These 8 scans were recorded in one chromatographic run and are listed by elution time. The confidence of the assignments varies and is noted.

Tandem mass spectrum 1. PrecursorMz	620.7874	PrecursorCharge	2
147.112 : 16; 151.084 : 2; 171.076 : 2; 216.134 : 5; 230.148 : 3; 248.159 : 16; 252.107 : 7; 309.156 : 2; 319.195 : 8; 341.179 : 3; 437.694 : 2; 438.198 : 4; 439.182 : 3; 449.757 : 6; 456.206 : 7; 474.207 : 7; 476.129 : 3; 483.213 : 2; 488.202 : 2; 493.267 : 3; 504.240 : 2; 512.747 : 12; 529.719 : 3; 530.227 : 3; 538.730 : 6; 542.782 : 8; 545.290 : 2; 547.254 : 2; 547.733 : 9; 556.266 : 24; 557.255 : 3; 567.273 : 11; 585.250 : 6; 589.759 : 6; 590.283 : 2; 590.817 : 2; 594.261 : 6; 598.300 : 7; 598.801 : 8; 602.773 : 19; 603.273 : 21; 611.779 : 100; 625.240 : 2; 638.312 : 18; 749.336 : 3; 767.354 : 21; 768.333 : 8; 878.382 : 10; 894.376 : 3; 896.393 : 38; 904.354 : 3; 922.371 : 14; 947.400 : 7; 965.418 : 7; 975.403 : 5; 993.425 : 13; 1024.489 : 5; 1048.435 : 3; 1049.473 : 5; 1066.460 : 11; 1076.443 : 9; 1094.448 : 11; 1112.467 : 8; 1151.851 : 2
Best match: ESKEEAPEATK and a sodium ion in place of a proton (+21.982 Da), position not fixed by the fragments (very likely)
Protein: Microtubule-associated protein 1B (Map1b, P15205); Neutral mass: 1239.560 Da
Fragment matches:
y1: 147.112
y2: 248.159
y3: 319.195
y5: 567.273
y6: 638.312
y7: 767.354
y8: 896.393
y9: 1024.489
y9(2+): 512.747
y10(2+): 556.266
b8: 922.371
b9: 993.425
b10: 1094.448
b10(2+): 547.733
y2-H2O: 230.148
y7-H2O: 749.336
y8-H2O: 878.382
y9-NH3(2+): 504.240
y10-H2O(2+): 547.254
b4-H2O: 456.206
b5-H2O: 585.250
b8-H2O: 904.354
b9-H2O: 975.403
b9-H2O(2+): 488.202
b10-H2O: 1076.443
b10-H2O(2+): 538.730
a8: 894.376
a9: 965.418
a10: 1066.460
precursor-H2O(2+): 611.779
internal SK: 216.134

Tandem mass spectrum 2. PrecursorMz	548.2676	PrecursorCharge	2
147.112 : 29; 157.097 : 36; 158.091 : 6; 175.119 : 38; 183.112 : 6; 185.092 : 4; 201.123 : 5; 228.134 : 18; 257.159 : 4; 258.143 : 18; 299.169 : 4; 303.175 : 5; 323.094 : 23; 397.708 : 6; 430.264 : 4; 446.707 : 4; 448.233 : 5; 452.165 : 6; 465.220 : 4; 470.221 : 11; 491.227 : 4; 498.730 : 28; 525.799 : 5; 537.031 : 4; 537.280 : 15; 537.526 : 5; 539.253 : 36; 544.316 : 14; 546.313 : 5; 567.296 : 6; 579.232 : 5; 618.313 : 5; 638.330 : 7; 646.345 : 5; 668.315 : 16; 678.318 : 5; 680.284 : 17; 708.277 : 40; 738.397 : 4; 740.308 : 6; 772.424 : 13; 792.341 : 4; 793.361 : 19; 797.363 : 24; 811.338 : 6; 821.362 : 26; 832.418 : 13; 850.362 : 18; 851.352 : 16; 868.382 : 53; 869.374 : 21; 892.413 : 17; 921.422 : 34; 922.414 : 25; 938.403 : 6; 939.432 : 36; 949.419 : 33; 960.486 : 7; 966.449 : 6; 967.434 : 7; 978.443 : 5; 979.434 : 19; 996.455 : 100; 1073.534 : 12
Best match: VGAAEEELQK with a sodium ion in place of a proton (+21.982 Da); the site is not settled (very likely)
Protein: Ribosome-binding protein 1 (Rrbp1, F1M853); Neutral mass: 1094.521 Da
Fragment matches:
y1: 147.112
y5: 668.315
y6: 797.363
y8: 939.432
y8(2+): 470.221
y9: 996.455
y9(2+): 498.730
b2: 157.097
b3: 228.134
b4: 299.169
b6: 579.232
b7: 708.277
b8: 821.362
b9: 949.419
y2-H2O: 257.159
y2-NH3: 258.143
y8-H2O: 921.422
y8-NH3: 922.414
y9-H2O: 978.443
y9-NH3: 979.434
a7: 680.284
a8: 793.361
precursor-H2O(2+): 539.253

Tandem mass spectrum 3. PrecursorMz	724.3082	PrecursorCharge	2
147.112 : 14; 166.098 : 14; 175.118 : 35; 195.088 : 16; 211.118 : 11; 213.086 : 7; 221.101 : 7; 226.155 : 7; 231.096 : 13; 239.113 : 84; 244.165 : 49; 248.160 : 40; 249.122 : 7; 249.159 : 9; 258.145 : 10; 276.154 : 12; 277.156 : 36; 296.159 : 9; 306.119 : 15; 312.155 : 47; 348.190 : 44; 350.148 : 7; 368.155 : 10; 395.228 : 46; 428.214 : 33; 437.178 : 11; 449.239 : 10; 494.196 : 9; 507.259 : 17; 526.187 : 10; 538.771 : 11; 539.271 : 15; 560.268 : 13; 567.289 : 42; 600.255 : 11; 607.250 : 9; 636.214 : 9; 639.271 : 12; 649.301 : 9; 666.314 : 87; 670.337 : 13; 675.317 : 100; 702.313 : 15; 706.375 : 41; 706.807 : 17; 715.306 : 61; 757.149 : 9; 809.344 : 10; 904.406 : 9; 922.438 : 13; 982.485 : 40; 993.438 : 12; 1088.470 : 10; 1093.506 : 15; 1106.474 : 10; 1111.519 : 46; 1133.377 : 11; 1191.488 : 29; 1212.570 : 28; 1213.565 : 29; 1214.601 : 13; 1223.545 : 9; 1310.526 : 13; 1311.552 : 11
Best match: HTESGPAELDS[Phospho]PK (very likely)
Theoretical neutral mass: 1446.6028 Da; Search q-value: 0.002; Protein: protein-serine/threonine phosphatase (Ppm1b, A0A0G2K7Q5); Neutral mass: 1446.602 Da; Order taken from the database: G5-E8, D10-S11
Fragment matches:
y1: 147.112
y2: 244.165
y4: 526.187
y5: 639.271
y9: 993.438
y12: 1310.526
b2: 239.113
b3: 368.155
b8: 809.344
b9: 922.438
y2-H2O: 226.155
y4-H3PO4: 428.214
y6-H3PO4: 670.337
y10-H3PO4: 982.485
y11-H3PO4: 1111.519
y11-H2O: 1191.488
y12-H3PO4: 1212.570
b2-H2O: 221.101
b3-H2O: 350.148
b4-H2O: 437.178
b5-H2O: 494.196
b9-H2O: 904.406
b11-H3PO4: 1106.474
a2: 211.118
precursor-H3PO4(2+): 675.317
precursor-H2O(2+): 715.306
internal TE-H2O: 213.086
internal TE: 231.096
y12-H3PO4 isotope: 1213.565

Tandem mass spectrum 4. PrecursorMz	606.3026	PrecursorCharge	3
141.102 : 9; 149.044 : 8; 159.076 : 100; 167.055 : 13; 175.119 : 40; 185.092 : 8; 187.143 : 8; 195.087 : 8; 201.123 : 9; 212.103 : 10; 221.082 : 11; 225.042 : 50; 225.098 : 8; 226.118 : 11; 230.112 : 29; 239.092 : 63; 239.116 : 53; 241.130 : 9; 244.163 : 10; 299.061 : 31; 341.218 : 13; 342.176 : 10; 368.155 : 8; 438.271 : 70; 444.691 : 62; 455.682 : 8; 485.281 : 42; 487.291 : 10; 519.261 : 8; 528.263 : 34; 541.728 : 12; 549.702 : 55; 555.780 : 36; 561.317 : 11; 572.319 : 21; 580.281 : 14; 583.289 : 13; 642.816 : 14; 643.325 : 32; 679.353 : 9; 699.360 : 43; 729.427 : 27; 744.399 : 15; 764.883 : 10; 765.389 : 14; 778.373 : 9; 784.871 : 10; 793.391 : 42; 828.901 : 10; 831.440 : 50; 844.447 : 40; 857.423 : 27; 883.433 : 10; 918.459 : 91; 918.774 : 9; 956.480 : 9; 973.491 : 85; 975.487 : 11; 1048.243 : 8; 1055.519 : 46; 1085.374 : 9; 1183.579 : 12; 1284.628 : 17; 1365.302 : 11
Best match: TGAGMITQHSSTASPVNR via the M+2 peak (near certain)
Theoretical neutral mass: 1813.8741 Da; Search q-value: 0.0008; Neutral mass: 1815.886 Da (M+2 peak); Order taken from the database: T12-A13, P15-N17
Fragment matches:
y1: 175.119
y4: 485.281
y5: 572.319
y7: 744.399
y8: 831.440
y9: 918.459
y10: 1055.519
y10(2+): 528.263
y11: 1183.579
y12: 1284.628
y12(2+): 642.816
y13(2+): 699.360
y14(2+): 764.883
y15(2+): 793.391
y16(2+): 828.901
y17(2+): 857.423
b2: 159.076
b3: 230.112
y10-H2O(2+): 519.261
y11-H2O(2+): 583.289
y15-NH3(2+): 784.871
b3-H2O: 212.103
internal SP: 185.092
internal HS: 225.098
y14(2+) isotope: 765.389

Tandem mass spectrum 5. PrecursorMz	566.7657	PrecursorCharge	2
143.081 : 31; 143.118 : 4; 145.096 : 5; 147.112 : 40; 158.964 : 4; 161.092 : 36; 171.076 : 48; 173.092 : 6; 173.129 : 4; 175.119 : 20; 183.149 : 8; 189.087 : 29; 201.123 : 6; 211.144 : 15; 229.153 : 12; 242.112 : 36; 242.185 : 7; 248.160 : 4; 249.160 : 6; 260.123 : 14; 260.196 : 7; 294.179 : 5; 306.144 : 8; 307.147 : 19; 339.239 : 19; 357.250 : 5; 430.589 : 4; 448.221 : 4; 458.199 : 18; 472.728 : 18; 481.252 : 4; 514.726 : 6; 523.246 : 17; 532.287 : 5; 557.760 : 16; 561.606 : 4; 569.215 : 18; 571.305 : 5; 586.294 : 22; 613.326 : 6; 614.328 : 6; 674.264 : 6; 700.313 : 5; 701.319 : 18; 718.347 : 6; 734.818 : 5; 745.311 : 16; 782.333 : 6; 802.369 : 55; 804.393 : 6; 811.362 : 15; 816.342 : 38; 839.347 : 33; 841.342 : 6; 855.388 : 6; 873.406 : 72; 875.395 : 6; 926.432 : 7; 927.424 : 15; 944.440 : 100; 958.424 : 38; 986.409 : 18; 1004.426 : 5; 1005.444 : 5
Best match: STAATDVNGFK + a sodium ion in place of a proton (+21.982 Da) (site open) (very likely)
Neutral mass: 1131.517 Da
Fragment matches:
y1: 147.112
y2: 294.179
y6: 701.319
y7: 802.369
y8: 873.406
y9: 944.440
y9(2+): 472.728
y10(2+): 523.246
b2: 189.087
b3: 260.123
b6: 569.215
b8: 782.333
b9: 839.347
b10: 986.409
y4-NH3: 448.221
y8-H2O: 855.388
y9-H2O: 926.432
y9-NH3: 927.424
b2-H2O: 171.076
b3-H2O: 242.112
a2: 161.092
a10: 958.424
precursor-H2O(2+): 557.760
internal AA: 143.081
internal TA-CO: 145.096
internal TA: 173.092

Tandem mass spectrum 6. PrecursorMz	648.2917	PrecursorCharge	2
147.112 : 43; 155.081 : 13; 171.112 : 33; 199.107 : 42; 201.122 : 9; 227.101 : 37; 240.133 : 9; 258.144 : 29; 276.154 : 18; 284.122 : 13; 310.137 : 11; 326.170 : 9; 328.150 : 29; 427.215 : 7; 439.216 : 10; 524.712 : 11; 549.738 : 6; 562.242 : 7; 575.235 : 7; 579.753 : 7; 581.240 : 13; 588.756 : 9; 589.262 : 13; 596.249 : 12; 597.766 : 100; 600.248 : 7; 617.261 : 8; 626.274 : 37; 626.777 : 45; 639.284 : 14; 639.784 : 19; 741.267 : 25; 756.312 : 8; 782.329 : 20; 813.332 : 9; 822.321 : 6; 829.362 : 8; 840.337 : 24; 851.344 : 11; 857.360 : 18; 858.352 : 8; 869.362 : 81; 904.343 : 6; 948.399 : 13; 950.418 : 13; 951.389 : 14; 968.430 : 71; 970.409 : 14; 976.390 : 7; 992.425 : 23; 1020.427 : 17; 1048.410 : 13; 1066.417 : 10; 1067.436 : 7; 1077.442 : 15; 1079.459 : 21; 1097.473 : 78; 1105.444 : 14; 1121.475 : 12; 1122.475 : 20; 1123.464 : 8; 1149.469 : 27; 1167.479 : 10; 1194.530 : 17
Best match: no confident match
Neutral mass: 1294.569 Da

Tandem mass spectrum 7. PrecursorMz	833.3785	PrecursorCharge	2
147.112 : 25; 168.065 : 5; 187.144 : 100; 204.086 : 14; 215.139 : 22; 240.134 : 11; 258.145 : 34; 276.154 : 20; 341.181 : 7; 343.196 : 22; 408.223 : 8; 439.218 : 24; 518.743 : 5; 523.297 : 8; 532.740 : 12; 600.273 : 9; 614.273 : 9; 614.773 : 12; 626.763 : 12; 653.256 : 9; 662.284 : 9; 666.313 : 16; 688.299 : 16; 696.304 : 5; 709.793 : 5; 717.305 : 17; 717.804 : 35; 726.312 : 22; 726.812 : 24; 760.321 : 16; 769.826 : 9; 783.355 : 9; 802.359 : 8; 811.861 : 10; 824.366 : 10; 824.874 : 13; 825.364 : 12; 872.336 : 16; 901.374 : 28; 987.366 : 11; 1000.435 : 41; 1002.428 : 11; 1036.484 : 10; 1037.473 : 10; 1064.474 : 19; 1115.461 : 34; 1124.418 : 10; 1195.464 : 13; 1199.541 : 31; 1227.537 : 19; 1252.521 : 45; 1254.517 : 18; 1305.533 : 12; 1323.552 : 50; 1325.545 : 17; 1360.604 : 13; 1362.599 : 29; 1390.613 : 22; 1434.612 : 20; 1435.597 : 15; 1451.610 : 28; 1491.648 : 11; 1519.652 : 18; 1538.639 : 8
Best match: unknown
Neutral mass: 1664.742 Da

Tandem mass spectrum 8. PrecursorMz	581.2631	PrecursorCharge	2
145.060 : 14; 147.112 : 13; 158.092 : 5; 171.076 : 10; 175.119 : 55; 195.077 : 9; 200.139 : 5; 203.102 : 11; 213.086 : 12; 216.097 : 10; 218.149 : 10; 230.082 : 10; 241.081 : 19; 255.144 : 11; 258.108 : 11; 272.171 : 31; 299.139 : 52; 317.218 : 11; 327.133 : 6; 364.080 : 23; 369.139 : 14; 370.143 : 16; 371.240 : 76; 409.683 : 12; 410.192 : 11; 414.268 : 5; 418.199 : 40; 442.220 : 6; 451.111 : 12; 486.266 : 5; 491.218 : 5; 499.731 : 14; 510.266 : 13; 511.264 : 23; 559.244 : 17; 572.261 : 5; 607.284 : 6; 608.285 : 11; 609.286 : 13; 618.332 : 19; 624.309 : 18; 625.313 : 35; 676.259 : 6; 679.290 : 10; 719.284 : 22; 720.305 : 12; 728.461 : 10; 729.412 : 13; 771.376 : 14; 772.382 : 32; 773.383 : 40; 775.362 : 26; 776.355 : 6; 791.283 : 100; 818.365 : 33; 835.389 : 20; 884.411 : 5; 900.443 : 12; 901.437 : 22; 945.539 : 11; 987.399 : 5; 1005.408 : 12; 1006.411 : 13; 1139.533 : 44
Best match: YYPTEDVPR + a sodium ion in place of a proton (+21.982 Da) (site open) (very likely)
Neutral mass: 1160.512 Da
Fragment matches:
y1: 175.119
y2: 272.171
y3: 371.240
y4: 486.266
y7: 835.389
y7(2+): 418.199
y8(2+): 499.731
b2: 327.133
b5: 676.259
b6: 791.283
b8: 987.399
y1-NH3: 158.092
y2-NH3: 255.144
y7-NH3: 818.365
y7-NH3(2+): 409.683
y8-NH3(2+): 491.218
a2: 299.139
precursor-H2O(2+): 572.261

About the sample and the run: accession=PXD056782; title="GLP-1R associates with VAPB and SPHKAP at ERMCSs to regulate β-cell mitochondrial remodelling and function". The sample analysed here came from Rattus norvegicus. Recorded for this sample: material: beta cell line (insulinoma cells); extract: anti-FLAG co-immunoprecipitate, on-bead tryptic digest. The peptides come from proteins digested with trypsin. The measurements used Q Exactive as the mass spectrometer and HCD for fragmentation.